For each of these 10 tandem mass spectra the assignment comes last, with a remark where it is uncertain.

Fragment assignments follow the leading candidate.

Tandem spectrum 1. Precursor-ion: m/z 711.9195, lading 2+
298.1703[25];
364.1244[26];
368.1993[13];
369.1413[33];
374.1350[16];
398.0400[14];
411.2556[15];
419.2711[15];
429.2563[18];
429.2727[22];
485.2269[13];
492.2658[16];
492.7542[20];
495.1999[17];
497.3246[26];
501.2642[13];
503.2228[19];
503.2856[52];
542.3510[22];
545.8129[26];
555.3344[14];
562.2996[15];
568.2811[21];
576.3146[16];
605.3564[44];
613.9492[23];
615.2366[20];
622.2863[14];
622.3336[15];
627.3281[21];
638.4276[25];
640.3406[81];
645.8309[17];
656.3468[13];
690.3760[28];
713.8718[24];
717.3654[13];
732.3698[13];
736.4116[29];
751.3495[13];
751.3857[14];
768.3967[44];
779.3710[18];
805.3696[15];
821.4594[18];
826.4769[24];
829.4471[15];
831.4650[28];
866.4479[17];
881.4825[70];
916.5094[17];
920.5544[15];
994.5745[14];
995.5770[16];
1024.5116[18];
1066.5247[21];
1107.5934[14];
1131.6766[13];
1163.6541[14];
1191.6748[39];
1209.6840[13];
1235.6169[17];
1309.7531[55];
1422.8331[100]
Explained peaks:
p	1422.8331
y5	640.3406
y7	881.4825
y11	1309.7531
y4	503.2856
y6	768.3967
y10-NH3	1191.6748
y9-NH3^2	545.8129
b3-H2O	298.1703
b5	542.3510
b4	429.2727
y8 13C	995.5770
b8	920.5544
b4-H2O	411.2556
y6-NH3	751.3857
y8	994.5745
b10	1163.6541
Possible peptides:
* LTTLLLQHN[Deamidated]QIK (confidence 0.60)
* LTTLLLQHNQ[Deamidated]IK (confidence 0.35)
From protein: Leucine-rich repeat-containing protein 17 (LRRC17, Q8N6Y2)
Residues: 131-142
Neutral mass: 1421.824 Da

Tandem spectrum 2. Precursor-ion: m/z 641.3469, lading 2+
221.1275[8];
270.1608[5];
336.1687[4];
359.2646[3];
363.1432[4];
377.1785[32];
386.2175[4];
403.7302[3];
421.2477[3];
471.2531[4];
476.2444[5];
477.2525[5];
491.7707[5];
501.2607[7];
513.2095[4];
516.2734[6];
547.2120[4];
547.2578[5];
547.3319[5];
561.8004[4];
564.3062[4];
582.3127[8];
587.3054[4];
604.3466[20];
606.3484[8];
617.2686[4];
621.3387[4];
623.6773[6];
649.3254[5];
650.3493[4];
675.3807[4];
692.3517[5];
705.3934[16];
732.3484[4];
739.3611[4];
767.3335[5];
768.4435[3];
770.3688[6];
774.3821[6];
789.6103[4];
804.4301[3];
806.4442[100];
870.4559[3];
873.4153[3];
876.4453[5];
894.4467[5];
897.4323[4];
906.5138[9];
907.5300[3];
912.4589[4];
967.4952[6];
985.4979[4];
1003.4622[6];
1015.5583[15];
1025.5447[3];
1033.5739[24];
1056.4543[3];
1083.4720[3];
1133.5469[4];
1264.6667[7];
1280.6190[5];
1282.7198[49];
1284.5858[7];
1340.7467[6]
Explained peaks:
y8	806.4442
b3	377.1785
y10	1033.5739
y6	604.3466
y7	705.3934
y10-H2O	1015.5583
y11-NH3^2	582.3127
a2	221.1275
b8-H2O	774.3821
y5	547.3319
b4	476.2444
y3	359.2646
y8^2	403.7302
Possible peptides:
* TFQVTTGGMVLK (confidence 0.99)
Modifications: none
Formula: C57H96N14O17S
Mass error: -0.5 ppm
Matched intensity: 47%
From protein: Complement C1q subcomponent subunit B (C1QB, P02746)
Residues: 204-215
Neutral mass: 1280.679 Da

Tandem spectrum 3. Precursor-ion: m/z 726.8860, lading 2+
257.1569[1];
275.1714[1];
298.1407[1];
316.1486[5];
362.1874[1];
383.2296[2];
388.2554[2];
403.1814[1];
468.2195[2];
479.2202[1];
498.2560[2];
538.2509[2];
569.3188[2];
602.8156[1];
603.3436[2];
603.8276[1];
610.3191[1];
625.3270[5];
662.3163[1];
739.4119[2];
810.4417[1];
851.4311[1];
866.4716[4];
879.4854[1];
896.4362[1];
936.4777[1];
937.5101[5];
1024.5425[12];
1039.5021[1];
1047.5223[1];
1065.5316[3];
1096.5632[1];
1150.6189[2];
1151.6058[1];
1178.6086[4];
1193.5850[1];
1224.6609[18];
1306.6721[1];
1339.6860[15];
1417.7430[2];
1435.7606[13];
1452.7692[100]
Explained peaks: -
Possible peptides: no reliable match
Neutral mass: 1451.757 Da

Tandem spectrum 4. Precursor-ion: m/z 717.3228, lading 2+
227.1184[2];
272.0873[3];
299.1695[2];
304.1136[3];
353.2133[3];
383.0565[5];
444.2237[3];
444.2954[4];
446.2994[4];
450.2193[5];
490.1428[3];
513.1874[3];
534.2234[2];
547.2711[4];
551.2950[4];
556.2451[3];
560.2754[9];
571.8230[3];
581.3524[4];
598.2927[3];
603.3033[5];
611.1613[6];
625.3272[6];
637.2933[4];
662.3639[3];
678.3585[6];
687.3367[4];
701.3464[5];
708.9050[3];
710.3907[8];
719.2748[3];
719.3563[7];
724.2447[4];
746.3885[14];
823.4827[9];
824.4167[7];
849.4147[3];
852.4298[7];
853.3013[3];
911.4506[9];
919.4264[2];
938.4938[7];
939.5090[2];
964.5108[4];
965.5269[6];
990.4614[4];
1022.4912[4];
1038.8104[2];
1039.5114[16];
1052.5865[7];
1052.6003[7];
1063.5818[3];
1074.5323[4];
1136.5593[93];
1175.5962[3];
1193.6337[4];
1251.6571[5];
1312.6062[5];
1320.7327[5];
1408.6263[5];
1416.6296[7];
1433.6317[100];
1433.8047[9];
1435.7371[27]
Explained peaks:
p	1433.6317
y7	823.4827
y6	710.3907
y8	938.4938
b4	611.1613
b2	383.0565
y4	444.2954
b5	724.2447
y5	581.3524
b6	853.3013
Possible peptides:
* C[Cysteinyl]C[Carbamidomethyl]IDLEHGVLR (confidence 0.40)
Neutral mass: 1432.631 Da

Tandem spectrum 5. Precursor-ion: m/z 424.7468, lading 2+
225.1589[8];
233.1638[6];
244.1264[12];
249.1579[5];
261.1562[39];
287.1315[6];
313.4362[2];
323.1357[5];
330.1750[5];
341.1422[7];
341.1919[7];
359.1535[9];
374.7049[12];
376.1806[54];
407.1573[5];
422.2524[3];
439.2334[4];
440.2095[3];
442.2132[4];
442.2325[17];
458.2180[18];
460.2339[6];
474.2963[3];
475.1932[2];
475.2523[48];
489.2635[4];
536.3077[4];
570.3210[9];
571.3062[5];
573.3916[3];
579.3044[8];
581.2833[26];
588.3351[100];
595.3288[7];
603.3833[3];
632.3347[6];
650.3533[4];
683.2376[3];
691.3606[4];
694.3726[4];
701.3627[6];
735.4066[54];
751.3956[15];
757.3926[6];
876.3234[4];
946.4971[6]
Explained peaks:
y5	588.3351
y3	376.1806
y6	735.4066
y4	475.2523
b2	261.1562
y4-NH3	458.2180
internal LVNN[Deamidated]	442.2325
b5-NH3	570.3210
y3-NH3	359.1535
a2	233.1638
y5-NH3	571.3062
Possible peptides:
* LFLVNN[Deamidated]K (confidence 0.75)
* LFLVN[Deamidated]NK (confidence 0.25)
From protein: Protein phosphatase 1 regulatory subunit 7 (PPP1R7, Q15435)
Residues: 169-175
Neutral mass: 847.479 Da

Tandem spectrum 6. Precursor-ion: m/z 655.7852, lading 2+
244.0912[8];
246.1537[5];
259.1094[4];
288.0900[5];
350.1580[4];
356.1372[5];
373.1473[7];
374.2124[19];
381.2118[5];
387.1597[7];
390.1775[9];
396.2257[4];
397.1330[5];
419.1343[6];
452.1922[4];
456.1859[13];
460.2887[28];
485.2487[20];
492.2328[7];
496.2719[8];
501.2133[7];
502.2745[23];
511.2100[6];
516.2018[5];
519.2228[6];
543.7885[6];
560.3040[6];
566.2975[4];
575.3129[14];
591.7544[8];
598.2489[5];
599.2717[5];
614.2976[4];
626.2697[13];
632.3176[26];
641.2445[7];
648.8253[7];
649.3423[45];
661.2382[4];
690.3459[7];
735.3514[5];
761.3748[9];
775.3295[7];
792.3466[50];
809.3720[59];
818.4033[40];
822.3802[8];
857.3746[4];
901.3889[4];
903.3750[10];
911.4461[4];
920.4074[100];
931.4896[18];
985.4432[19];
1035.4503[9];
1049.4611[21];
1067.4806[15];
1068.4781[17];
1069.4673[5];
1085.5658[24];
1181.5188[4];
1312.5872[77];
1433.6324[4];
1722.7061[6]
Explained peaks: -
Possible peptides: no peptide assigned
Neutral mass: 1309.556 Da

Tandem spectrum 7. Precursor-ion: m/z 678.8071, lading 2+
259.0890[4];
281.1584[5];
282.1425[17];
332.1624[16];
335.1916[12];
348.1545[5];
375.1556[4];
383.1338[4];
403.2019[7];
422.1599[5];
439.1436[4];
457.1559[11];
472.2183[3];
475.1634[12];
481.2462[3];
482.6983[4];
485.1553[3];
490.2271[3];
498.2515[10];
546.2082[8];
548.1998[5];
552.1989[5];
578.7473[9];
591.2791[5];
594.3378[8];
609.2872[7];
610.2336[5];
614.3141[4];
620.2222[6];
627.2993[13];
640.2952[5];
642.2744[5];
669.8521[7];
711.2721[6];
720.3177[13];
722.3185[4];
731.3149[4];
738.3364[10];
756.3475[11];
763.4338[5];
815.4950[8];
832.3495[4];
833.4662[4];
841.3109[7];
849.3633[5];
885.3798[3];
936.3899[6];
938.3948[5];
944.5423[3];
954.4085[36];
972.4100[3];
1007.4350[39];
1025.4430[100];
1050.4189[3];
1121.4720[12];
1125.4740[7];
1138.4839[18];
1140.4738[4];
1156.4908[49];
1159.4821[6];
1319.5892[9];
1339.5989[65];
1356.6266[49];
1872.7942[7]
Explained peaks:
y9	1025.4430
y10	1156.4908
y9-H2O	1007.4350
y8	954.4085
y10-H2O	1138.4839
b3	332.1624
y6-H2O	720.3177
y5	627.2993
y3	335.1916
internal SEE[Dehydrated]E	457.1559
y4	498.2515
y6	738.3364
y10^2	578.7473
b4	403.2019
y5-H2O	609.2872
y8-H2O	936.3899
y7-H2O	849.3633
b5	490.2271
b5-H2O	472.2183
Possible peptides:
* SLMASEE[Dehydrated]EYSTK (confidence 0.45)
* SLMASE[Dehydrated]EEYSTK (confidence 0.25)
* SLMASEEE[Dehydrated]YSTK (confidence 0.10)
* SLMAS[Dehydrated]EEEYSTK (confidence 0.05)
Neutral mass: 1355.600 Da

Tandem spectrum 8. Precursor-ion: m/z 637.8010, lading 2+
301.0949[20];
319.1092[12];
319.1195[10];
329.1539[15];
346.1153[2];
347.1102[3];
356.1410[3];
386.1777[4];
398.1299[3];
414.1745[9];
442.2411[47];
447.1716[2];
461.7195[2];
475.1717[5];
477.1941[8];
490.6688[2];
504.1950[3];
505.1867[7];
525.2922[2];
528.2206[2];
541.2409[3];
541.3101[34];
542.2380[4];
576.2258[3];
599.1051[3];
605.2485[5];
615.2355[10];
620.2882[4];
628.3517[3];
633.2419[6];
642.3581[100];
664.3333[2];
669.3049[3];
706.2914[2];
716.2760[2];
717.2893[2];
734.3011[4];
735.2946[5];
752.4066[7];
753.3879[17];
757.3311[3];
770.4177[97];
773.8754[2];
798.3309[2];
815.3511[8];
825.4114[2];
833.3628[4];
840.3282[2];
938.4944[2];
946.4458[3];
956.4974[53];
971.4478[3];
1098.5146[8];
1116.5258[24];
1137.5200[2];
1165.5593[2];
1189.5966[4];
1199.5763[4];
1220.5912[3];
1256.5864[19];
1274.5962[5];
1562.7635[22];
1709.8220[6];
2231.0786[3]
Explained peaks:
y6	642.3581
y7	770.4177
y8	956.4974
y4	442.2411
y5	541.3101
y9	1116.5258
b3-H2O	301.0949
y7-NH3	753.3879
y3	329.1539
b3	319.1092
b5-H2O	615.2355
b7-H2O	815.3511
a4	477.1941
y9-H2O	1098.5146
y7-H2O	752.4066
b4	505.1867
b5	633.2419
p	1274.5962
a5	605.2485
b7	833.3628
internal TC[Carbamidomethyl]WQ	576.2258
b8	946.4458
b6-H2O	716.2760
y8-H2O	938.4944
Possible peptides:
* GTC[Carbamidomethyl]WQTVID[Dehydrated]GR (confidence 0.85)
Modifications: carbamidomethylation on C3 and dehydration on D9
Formula: C54H83N17O17S
Mass error: +0.1 ppm
Matched intensity: 75%
From protein: Fibrillin-1 (FBN1, P35555)
Residues: 851-861
Neutral mass: 1273.587 Da

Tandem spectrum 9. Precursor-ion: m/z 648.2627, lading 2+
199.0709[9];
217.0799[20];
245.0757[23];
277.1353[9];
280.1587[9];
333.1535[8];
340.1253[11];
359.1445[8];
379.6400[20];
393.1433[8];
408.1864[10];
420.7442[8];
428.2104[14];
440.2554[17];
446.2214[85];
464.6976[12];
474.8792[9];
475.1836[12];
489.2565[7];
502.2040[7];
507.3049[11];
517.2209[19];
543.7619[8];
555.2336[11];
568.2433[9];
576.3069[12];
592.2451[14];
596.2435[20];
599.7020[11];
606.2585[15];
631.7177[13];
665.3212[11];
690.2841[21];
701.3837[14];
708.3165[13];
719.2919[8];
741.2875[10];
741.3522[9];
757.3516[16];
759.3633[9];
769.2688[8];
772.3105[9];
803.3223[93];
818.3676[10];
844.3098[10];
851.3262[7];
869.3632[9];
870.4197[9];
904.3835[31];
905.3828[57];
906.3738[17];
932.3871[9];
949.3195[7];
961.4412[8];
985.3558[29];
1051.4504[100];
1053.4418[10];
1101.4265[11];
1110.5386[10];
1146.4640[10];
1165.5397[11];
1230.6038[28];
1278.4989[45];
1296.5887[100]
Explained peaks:
y9	1051.4504
y7	803.3223
y4	446.2214
y8	904.3835
b2	245.0757
b6	690.2841
a2	217.0799
y9-H2O^2	517.2209
y5	606.2585
y4-H2O	428.2104
b4-H2O	475.1836
Possible peptides:
* DEFTNT[Dehydrated]C[Carbamidomethyl]PSDK (confidence 0.85)
Modifications: dehydration on T6 and carbamidomethylation on C7
Formula: C53H78N14O22S
Mass error: -2.1 ppm
Matched intensity: 36%
From protein: Chloride intracellular channel protein 4 (CLIC4, Q9Y696)
Residues: 228-238
Neutral mass: 1294.511 Da

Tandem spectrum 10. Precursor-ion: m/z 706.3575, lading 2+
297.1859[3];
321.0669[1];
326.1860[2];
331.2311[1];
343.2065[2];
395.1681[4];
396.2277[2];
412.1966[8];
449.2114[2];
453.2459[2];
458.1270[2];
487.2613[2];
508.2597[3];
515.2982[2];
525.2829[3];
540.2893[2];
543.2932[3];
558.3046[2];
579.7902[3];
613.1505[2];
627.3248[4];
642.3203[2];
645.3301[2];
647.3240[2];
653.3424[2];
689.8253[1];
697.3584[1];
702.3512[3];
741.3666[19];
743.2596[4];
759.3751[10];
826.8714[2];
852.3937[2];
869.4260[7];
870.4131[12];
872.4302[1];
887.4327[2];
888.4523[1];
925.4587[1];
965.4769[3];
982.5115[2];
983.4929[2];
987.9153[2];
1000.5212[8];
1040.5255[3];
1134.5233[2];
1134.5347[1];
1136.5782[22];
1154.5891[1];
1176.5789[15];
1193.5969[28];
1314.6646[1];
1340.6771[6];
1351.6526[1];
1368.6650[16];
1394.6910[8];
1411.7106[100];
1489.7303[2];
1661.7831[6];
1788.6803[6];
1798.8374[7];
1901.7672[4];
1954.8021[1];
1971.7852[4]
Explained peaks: -
Possible peptides: unknown
Neutral mass: 1410.700 Da

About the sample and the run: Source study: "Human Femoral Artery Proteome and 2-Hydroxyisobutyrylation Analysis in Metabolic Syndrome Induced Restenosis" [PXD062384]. Organism: Homo sapiens. Digest: trypsin. Tandem mass spectra were obtained on timsTOF Pro. Fragments with a clear isotope pattern were recalculated as singly charged ions.